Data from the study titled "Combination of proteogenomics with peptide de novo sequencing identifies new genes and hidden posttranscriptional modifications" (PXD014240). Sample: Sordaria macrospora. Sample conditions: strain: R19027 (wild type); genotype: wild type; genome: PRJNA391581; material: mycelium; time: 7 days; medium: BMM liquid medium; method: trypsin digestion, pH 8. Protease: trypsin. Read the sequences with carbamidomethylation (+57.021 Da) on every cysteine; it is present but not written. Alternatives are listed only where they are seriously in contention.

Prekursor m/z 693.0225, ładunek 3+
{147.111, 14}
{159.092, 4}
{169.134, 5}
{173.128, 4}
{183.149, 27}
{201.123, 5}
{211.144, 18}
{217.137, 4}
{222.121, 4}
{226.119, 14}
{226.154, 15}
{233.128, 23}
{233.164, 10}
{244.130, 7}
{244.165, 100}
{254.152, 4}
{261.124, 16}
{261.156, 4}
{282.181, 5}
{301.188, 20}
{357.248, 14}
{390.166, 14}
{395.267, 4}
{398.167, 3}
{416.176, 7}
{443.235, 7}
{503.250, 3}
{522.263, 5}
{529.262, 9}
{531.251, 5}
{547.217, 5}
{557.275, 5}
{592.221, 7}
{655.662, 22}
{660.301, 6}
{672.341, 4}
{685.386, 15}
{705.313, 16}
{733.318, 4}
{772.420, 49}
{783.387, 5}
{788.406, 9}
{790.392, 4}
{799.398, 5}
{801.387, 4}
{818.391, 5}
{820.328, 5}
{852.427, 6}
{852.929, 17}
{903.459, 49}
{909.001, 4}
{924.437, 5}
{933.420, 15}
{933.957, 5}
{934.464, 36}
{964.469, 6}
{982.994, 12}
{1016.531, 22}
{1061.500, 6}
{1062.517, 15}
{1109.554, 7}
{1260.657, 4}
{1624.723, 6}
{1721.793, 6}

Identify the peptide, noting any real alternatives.
LPYESDIDKLMSGAAEIPK
Assignment confidence: very strong, 99%

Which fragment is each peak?
147.111 = y1; 183.149 = a2; 211.144 = b2; 226.154 = y2-H2O; 233.128 = internal PY-CO; 244.130 = internal DK; 244.165 = y2; 261.124 = internal PY; 357.248 = y3; 390.166 = internal PYE; 443.235 = y9-H2O(2+); 503.250 = b4; 522.263 = b9-H2O(2+); 531.251 = b9(2+); 592.221 = internal PYESD; 685.386 = y7; 705.313 = b6; 772.420 = y8; 790.392 = a7; 818.391 = b7; 852.427 = y16(2+); 903.459 = y9; 933.420 = b8; 933.957 = y17(2+); 1016.531 = y10; 1061.500 = b9

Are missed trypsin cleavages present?
The number of missed sites is 1: after K9.

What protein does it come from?
Nitronate monooxygenase domain-containing protein (SMACR_01661, A0A8S9A171), residues 291 to 309.